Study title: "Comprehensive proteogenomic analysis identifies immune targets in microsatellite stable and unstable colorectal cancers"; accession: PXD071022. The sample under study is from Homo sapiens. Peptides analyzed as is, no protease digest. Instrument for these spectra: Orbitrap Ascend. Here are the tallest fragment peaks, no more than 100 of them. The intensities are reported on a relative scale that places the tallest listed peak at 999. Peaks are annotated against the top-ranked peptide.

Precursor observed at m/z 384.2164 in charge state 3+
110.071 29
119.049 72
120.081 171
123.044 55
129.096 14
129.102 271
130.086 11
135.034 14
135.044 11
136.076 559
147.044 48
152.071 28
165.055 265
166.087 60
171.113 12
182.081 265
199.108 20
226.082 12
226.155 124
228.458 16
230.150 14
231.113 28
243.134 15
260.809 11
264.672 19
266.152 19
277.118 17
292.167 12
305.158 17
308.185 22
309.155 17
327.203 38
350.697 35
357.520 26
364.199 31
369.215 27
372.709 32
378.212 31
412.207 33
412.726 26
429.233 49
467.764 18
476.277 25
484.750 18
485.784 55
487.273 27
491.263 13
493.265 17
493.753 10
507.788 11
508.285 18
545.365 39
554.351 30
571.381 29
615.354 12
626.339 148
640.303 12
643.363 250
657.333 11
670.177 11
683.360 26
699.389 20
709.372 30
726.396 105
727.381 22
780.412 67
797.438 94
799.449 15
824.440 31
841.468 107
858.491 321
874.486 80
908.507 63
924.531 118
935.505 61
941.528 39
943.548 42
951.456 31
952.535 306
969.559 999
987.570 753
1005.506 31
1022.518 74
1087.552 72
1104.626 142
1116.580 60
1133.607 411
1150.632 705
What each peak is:
mz,ion
182.08,y1
935.51,y7
264.67,b4 2+
643.36,b5
372.71,b6 2+
841.47,b7
969.56,b8
292.17,y2-H2O
1005.51,y8-NH3
199.11,b2-NH3
626.34,b5-NH3
726.40,b6-H2O
727.38,b6-NH3
364.20,b6-NH3 2+
824.44,b7-NH3
412.73,b7-NH3 2+
952.54,b8-NH3
476.28,b8-H2O 2+
378.21,precursor-H2O 3+
1150.63,precursor
327.20,internal-TPK
136.08,imm(Y)
Top hit: KSRRDTPKY, 99%
Mods: none
Molecular formula: C49H83N17O15
Calculated mass: 1149.6255 Da
Share of listed intensity explained: 47%
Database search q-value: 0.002
Species: Homo sapiens
Observed mass: 1149.627 Da